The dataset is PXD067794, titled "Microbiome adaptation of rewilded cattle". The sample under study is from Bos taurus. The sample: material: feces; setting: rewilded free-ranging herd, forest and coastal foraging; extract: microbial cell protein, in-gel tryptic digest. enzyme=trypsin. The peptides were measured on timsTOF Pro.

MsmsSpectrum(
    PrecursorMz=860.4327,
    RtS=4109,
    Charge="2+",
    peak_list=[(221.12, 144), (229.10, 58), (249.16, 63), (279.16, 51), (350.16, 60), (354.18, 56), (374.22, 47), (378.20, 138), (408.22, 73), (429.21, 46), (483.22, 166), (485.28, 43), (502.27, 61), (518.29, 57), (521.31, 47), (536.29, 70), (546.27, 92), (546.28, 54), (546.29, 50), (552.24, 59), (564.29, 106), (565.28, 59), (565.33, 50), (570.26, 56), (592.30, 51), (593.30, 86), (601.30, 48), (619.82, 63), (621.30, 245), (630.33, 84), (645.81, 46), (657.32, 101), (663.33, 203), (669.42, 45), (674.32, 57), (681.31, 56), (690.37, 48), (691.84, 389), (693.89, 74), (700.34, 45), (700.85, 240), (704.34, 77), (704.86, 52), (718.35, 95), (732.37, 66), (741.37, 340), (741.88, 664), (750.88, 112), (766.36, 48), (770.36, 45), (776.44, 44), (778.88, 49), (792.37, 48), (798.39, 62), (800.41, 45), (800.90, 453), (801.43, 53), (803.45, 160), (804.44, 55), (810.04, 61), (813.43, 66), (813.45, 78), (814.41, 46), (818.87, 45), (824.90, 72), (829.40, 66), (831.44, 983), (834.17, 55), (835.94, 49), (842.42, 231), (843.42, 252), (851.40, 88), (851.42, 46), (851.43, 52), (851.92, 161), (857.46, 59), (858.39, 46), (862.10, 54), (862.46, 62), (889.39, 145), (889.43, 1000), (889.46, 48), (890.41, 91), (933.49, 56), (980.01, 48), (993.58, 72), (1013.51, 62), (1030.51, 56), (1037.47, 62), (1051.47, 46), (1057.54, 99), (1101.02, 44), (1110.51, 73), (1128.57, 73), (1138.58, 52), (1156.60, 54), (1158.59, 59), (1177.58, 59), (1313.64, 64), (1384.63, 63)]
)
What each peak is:
221.12: y2 +TT
592.30: y6
663.33: y7 +A
792.37: y8 +E
889.43: y9 +P
378.20: b3 +YLT
621.30: b5 +WG
718.35: b6 +P
831.44: b7 +L
1057.54: b9 +PE
1128.57: b10 +A
1313.64: b12 +GQ
1138.58: y12-18
546.27: b4-18
700.34: b6-18
813.43: b7-18
249.16: a2
803.45: a7
851.43: precursor-18^2
851.92: precursor-17^2
483.22: int. PEAGQ
Leading candidate: YLTWGPLPEAGQSVTT [confident, 99%]
Modifications: none | Monoisotopic mass: 1718.8516 Da | Explained intensity: 37% | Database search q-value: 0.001 | Observed mass: 1718.851 Da | Peptide ends: one end was not made by the enzyme